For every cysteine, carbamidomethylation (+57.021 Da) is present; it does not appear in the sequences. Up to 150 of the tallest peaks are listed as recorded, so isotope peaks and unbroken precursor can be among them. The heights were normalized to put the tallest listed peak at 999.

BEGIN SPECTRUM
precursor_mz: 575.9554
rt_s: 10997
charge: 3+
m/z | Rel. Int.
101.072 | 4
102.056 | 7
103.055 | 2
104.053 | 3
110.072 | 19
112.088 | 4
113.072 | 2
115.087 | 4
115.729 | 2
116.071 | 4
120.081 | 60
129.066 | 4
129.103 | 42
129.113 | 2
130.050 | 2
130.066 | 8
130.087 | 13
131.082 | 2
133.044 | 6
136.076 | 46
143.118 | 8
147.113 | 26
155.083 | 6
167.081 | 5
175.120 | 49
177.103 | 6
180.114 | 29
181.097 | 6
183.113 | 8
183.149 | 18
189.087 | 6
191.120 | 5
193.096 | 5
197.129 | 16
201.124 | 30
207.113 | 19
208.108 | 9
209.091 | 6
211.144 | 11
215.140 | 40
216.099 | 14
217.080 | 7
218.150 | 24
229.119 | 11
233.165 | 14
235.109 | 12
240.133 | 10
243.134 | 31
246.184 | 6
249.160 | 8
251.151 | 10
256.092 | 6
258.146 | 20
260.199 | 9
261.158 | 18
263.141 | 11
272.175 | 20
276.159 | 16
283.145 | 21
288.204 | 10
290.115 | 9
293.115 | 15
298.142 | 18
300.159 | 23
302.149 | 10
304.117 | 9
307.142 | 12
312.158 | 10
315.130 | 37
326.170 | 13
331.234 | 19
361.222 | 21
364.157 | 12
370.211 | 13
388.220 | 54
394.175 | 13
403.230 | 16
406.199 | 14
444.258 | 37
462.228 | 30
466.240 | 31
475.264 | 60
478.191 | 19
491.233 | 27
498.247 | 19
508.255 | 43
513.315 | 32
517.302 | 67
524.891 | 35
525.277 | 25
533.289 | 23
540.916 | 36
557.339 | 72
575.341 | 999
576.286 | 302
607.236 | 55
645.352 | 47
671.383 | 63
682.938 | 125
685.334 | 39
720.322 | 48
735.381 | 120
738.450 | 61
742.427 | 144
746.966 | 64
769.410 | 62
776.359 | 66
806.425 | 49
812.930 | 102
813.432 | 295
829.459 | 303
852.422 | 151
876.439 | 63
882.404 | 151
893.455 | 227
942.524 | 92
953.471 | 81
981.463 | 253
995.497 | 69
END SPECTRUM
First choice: NEAYEILSANLM[Oxidation]SVR [99%]
PTMs: oxidation on M12
Elemental formula: C73H120N20O26S
Calculated mass: 1724.8403 Da
Precursor mass error: +2.3 ppm
Explained intensity: 25%
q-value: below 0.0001
Measured neutral mass: 1724.844 Da
Residues the ladder does not order: N1-A3, N10-L11, S13-V14
Peak assignments:
102.056  imm(E)
104.053  imm(M)
112.088  imm(R-NH3)
129.113  imm(R)
136.076  imm(Y)
175.120  y1
216.099  a2
315.130  b3
361.222  y3
444.258  y4-CH4SO
478.191  b4
491.233  y4-NH3
508.255  y4
557.339  y5-CH4SO
607.236  b5
671.383  y6-CH4SO
720.322  b6
735.381  y6
742.427  y7-CH4SO
806.425  y7
829.459  y8-CH4SO
876.439  y8-NH3
893.455  y8

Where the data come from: Species in the dataset: Homo sapiens and Toxoplasma gondii RH. Conditions of this sample: strain: RH AP2XII-1 mAID / AP2XI-2 mAID; material: infected human foreskin fibroblast cells; genotype: AP2XII-1 and AP2XI-2 conditional double knockdown (auxin-inducible degron); treatment: indole-3-acetic acid (AP2 depletion); time: 48 h; medium: DMEM with 10% fetal bovine serum. The protease used was trypsin. Spectrometer: Q Exactive HF.